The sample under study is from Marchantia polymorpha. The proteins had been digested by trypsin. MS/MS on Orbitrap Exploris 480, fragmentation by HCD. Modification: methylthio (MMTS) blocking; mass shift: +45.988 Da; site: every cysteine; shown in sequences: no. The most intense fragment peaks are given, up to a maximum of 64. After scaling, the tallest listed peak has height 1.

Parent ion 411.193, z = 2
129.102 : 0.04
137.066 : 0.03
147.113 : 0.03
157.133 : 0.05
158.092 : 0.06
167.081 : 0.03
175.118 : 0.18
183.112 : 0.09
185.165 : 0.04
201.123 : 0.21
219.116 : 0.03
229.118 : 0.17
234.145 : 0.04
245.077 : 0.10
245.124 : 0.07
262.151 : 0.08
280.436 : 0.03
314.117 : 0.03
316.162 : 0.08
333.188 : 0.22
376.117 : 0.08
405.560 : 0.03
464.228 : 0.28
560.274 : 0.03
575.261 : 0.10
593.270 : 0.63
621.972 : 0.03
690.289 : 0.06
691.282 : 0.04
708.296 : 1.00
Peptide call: IDEMASR
Assignment confidence: 0.99
Mods: none
Elemental formula: C32H56N10O13S
Calculated monoisotopic mass: 820.3749 Da
Intensity explained: 85%
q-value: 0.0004
Protein's organism: Marchantia polymorpha
Measured neutral mass: 820.371 Da
Stretches of unproven order: none
Peak annotations:
129.102 : 0.04 none
137.066 : 0.03 none
147.113 : 0.03 none
157.133 : 0.05 none
158.092 : 0.06 y1-NH3
167.081 : 0.03 none
175.118 : 0.18 y1
183.112 : 0.09 none
185.165 : 0.04 none
201.123 : 0.21 a2
219.116 : 0.03 none
229.118 : 0.17 b2
234.145 : 0.04 none
245.077 : 0.10 internal DE
245.124 : 0.07 y2-NH3
262.151 : 0.08 y2
280.436 : 0.03 none
314.117 : 0.03 none
316.162 : 0.08 y3-NH3
333.188 : 0.22 y3
376.117 : 0.08 internal DEM
405.560 : 0.03 none
464.228 : 0.28 y4
560.274 : 0.03 none
575.261 : 0.10 y5-H2O
593.270 : 0.63 y5
621.972 : 0.03 none
690.289 : 0.06 y6-H2O
691.282 : 0.04 none
708.296 : 1.00 y6